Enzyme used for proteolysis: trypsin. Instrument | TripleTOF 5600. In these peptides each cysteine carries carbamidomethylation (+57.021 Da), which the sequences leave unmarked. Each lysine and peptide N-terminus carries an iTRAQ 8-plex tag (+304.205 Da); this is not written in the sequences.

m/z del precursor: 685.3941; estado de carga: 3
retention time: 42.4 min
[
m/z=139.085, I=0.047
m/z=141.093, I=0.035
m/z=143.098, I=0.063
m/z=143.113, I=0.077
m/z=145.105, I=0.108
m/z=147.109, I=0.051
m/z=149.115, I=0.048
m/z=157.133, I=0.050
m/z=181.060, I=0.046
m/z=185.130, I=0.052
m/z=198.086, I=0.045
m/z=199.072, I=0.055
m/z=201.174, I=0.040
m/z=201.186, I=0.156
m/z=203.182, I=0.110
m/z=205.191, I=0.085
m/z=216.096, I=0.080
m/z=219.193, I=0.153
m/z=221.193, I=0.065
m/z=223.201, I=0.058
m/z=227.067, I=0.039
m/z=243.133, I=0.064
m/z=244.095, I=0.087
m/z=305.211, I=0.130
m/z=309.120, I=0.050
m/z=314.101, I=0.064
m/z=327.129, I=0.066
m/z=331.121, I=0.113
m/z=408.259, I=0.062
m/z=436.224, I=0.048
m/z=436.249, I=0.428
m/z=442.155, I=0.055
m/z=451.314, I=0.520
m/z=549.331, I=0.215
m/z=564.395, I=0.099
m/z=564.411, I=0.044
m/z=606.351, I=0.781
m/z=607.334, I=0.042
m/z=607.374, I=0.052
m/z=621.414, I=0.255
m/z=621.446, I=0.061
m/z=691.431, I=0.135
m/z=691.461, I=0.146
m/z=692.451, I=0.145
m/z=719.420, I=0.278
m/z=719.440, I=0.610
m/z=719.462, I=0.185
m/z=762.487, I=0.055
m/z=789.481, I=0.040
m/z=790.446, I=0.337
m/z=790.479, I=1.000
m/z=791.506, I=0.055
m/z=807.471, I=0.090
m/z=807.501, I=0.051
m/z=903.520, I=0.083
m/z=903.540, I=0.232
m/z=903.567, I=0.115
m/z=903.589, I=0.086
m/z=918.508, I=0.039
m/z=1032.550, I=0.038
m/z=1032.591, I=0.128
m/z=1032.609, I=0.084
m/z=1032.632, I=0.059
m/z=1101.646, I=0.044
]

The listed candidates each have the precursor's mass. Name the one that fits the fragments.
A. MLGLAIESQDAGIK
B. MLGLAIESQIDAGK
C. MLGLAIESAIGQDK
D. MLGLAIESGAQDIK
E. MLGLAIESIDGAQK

Option: A; peptide: MLGLAIESQDAGIK.

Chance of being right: 0.99
Matched peaks: 198.086 = int SQ-H2O, 216.096 = int SQ, 243.133 = int IE, 305.211 = cleaved tag, 331.121 = int SQD, 408.259 = a1+, 436.249 = b1+, 451.314 = y1+, 549.331 = b2+, 564.395 = y2+, 606.351 = b3+, 621.414 = y3+, 692.451 = y4+, 719.440 = b4+, 789.481 = y5-H2O+, 790.446 = y5-NH3+, 790.479 = b5+, 807.501 = y5+, 903.567 = b6+, 918.508 = y6-NH3+, 1032.609 = b7+, 1101.646 = b8-H2O+